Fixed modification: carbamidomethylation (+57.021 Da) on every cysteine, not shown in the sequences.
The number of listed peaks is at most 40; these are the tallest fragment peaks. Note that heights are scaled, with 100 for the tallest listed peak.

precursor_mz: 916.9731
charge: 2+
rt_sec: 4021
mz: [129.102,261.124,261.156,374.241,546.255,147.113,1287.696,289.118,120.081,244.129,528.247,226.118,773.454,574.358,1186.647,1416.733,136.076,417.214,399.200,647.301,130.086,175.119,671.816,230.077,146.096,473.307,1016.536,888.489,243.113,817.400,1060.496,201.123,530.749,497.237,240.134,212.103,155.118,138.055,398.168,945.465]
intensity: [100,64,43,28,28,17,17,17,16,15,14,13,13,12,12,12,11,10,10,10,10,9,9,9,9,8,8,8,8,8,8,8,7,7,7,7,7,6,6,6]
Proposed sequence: [+26.0157]-DFKETGLQDAQTVLNK, 80%; or other, 20%
Neutral mass: 1831.932 Da
Peak identities: y1-H2O 129.102, a2 261.124, y2 261.156, y3 374.241, b4 546.255, y1 147.113, y12 1287.696, b2 289.118, F immonium 120.081, y2-NH3 244.129, b4-H2O 528.247, y7 773.454, y5 574.358, y11 1186.647, y13 1416.733, b3 417.214, b3-H2O 399.200, b5 647.301, y1-NH3 130.086, b12-H2O^2+ 671.816, y4 473.307, y9 1016.536, y8 888.489, b7 817.400, b9 1060.496, int TV 201.123, b9^2+ 530.749, b8 945.465

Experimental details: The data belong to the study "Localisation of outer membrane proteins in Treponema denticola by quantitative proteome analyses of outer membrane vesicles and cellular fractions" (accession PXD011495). The biological source of the sample is Treponema denticola ATCC 35405. Experimental condition: strain: ATCC 35405. Proteins were digested with trypsin. Instrument for these spectra: Q Exactive.